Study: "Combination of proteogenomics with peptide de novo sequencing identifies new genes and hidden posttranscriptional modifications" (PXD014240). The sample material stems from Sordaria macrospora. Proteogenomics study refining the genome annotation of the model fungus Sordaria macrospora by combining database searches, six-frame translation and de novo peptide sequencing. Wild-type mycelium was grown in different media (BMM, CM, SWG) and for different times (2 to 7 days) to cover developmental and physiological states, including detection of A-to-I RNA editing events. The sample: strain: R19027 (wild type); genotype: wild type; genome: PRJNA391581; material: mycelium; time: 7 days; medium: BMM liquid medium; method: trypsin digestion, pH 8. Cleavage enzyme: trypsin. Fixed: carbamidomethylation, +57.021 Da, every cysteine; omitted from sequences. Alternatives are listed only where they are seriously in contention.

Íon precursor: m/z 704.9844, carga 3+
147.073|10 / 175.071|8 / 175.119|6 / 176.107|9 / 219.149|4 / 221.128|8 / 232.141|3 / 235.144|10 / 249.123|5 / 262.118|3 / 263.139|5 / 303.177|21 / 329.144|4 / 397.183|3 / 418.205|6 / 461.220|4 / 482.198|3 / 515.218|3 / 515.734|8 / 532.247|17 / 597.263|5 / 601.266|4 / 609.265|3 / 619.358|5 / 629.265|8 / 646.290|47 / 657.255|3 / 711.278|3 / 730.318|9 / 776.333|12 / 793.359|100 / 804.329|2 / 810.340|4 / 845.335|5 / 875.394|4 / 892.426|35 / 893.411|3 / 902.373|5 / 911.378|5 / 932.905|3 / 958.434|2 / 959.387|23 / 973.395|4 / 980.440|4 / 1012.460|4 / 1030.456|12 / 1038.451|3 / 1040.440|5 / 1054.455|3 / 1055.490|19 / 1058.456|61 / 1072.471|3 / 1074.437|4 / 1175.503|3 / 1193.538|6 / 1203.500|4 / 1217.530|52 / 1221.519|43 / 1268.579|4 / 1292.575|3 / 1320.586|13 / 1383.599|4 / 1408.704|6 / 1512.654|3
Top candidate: FTASGHEN[Deamidated]GGVYVFNNDAGR
Confidence in the match: 0.99
Other contenders: n/a
PTMs: deamidation on N8
Calculated monoisotopic mass: 2111.9297 Da
Matched intensity: 72%
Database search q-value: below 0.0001
Neutral mass: 2111.931 Da
Annotation:
175.119 → y1
221.128 → a2
232.141 → y2
235.144 → VY-CO internal
249.123 → b2
262.118 → FN internal
263.139 → VY internal
303.177 → y3
329.144 → N[Deamidated]GGV internal
397.183 → y7(2+)
418.205 → y4
515.218 → y5-NH3
532.247 → y5
601.266 → b6
629.265 → y6-NH3
646.290 → y6
730.318 → b7
776.333 → y7-NH3
793.359 → y7
845.335 → b8
875.394 → y8-NH3
892.426 → y8
932.905 → y18(2+)
959.387 → b10
1030.456 → a11
1040.440 → b11-H2O
1055.490 → y9
1058.456 → b11
1203.500 → b12-H2O
1221.519 → b12
1320.586 → b13